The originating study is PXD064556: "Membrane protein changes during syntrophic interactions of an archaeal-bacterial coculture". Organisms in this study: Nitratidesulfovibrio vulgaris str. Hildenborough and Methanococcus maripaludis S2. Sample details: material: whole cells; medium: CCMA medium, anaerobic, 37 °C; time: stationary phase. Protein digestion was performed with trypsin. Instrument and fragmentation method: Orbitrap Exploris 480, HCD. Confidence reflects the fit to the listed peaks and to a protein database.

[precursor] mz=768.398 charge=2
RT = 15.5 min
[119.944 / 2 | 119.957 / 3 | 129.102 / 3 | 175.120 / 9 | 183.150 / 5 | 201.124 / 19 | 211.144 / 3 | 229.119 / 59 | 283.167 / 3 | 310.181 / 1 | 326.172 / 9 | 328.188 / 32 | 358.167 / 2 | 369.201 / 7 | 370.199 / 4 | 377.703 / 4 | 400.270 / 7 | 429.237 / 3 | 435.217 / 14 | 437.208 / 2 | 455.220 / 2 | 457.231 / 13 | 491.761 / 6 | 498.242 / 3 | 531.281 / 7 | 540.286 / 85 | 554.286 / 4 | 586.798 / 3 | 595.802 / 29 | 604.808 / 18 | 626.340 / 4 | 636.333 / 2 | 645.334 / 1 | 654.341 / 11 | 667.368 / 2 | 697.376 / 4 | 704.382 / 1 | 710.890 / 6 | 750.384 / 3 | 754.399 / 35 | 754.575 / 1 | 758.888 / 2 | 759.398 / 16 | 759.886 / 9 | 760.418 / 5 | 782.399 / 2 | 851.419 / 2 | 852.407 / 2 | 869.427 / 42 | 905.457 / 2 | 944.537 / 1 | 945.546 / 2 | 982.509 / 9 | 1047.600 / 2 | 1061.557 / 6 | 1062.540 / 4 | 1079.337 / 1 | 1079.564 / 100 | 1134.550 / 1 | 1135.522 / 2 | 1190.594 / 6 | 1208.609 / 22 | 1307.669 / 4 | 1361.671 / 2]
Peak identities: 175.120 [y1+ +R], 369.201 [y3+ +GH], 498.242 [y4+ +E], 626.340 [y5+ +K], 697.376 [y6+ +A], 754.399 [y7+ +G], 377.703 [y7++], 869.427 [y8+ +N(deam)], 435.217 [y8++], 982.509 [y9+ +L], 491.761 [y9++], 1079.564 [y10+ +P], 540.286 [y10++], 1208.609 [y11+ +E], 604.808 [y11++], 1307.669 [y12+ +V], 654.341 [y12++], 710.890 [y13++ +L], 229.119 [b2+ +DL], 328.188 [b3+ +V], 457.231 [b4+ +E], 554.286 [b5+ +P], 667.368 [b6+ +L], 782.399 [b7+ +N(deam)], 1361.671 [b13+], 851.419 [y8-H2O+], 852.407 [y8-NH3+], 1061.557 [y10-H2O+], 1062.540 [y10-NH3+], 531.281 [y10-H2O++], 1190.594 [y11-H2O+], 595.802 [y11-H2O++], 645.334 [y12-H2O++], 310.181 [b3-H2O+], 201.124 [a2+], 429.237 [a4+], 759.398 [prec-H2O++], 759.886 [prec-NH3++], 183.150 [PL-CO internal], 211.144 [PL internal], 326.172 [VEP internal]
Sequences that fit:
* DLVEPLN(deam)GAKEGHR (0.99)
Chemical formula: C65H106N20O23
Monoisotopic mass: 1534.7740 Da
Intensity explained: 92%
Cleavages seen: 12 of 13
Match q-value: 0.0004
Protein: Methyl-coenzyme M reductase subunit gamma (mcrG, Q6LWZ6)
Protein's organism: Methanococcus maripaludis
Precursor neutral mass: 1534.781 Da
Stretches of unproven order: G12-H13